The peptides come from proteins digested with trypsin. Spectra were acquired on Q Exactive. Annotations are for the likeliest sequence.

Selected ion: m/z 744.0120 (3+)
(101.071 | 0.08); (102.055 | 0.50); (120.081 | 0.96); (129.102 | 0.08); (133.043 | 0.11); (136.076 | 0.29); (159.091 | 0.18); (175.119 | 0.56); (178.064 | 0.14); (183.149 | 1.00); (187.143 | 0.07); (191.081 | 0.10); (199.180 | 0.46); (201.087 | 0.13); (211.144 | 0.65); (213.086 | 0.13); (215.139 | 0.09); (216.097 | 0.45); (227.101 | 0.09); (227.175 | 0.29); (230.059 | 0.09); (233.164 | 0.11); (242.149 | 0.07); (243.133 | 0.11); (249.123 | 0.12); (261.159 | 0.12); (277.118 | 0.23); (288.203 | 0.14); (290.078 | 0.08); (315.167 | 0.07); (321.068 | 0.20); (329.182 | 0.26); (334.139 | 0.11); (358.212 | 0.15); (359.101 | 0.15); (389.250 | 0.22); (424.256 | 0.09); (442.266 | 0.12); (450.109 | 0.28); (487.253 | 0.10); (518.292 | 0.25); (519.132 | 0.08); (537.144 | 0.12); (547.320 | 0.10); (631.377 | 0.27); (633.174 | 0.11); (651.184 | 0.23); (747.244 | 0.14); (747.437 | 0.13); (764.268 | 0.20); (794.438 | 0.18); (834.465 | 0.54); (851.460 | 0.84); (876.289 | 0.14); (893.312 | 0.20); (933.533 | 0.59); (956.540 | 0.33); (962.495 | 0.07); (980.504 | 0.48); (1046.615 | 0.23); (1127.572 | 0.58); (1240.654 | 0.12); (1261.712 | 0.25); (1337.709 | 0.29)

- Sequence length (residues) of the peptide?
  Its length is 18 residues.

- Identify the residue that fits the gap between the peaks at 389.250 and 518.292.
  The match is glutamate (E): gap 129.042, residue mass 129.043.

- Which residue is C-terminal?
  It is arginine (R).

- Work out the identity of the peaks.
  183.149 → int. PL-CO
120.081 → Imm-F
851.460 → y7
211.144 → int. PL
1127.572 → y9
175.119 → y1
102.055 → Imm-E
980.504 → y8
1337.709 → y11
136.076 → Imm-Y
450.109 → b3
631.377 → y5
518.292 → y4
651.184 → b5
277.118 → int. FE
389.250 → y3
764.268 → b6
893.312 → b7
321.068 → b2
794.438 → y6
358.212 → int. PLF
747.244 → b6-NH3
288.203 → y2
876.289 → b7-NH3
537.144 → b4
249.123 → int. FE-CO
1240.654 → y10
261.159 → int. LF
334.139 → int. FEG
633.174 → b5-H2O
133.043 → a1
243.133 → int. LE
233.164 → int. LF-CO
487.253 → int. EPLF
227.101 → int. EP
215.139 → int. TL
290.078 → int. C[Carbamidomethyl]E
519.132 → b4-H2O
187.143 → int. TL-CO
962.495 → y8-H2O
315.167 → int. SNL

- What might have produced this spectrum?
  C[Carbamidomethyl]C[Carbamidomethyl]ESNLEPLFEGYIETLR
Match confidence: very high

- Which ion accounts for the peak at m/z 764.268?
  The peak at m/z 764.268 comes from b6, that is, the first 6 residues (CCESNL), charge 1+.